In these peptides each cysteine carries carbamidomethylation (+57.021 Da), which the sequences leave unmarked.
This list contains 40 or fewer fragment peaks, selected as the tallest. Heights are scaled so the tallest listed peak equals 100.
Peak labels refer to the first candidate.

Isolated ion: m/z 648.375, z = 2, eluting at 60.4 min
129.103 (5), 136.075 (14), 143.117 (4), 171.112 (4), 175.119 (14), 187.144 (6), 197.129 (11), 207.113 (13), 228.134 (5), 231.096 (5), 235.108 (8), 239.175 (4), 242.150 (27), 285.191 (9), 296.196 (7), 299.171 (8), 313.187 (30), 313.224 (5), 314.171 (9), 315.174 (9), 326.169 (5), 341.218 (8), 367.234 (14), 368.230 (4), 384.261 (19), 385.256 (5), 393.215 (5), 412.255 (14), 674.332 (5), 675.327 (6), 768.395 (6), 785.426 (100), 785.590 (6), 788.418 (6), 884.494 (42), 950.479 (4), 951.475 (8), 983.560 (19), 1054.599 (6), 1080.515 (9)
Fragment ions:
175.12,y1
785.43,y7
393.22,y7²⁺
884.49,y8
983.56,y9
1054.60,y10
242.15,b3
313.19,b4
412.26,b5
768.40,y7-NH3
285.19,a4
384.26,a5
143.12,int GL-CO
171.11,int GL
197.13,int VP
296.20,int VVP
299.17,int NAL
341.22,int GLAV
367.23,int AVVP
Matches:
- AGLAVVPTNNALR | 90%
Intensity explained: 72% | Organism: Mus musculus | Order taken from the database: A1-L3, P7-L12

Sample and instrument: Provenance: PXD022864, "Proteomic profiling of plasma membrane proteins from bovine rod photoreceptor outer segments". The study's record names Bos taurus and Mus musculus. Experimental condition: material: retina serial section; section number: 1. Peptides were generated by digestion with trypsin. Spectra were acquired by HCD fragmentation; the instrument was Q Exactive HF.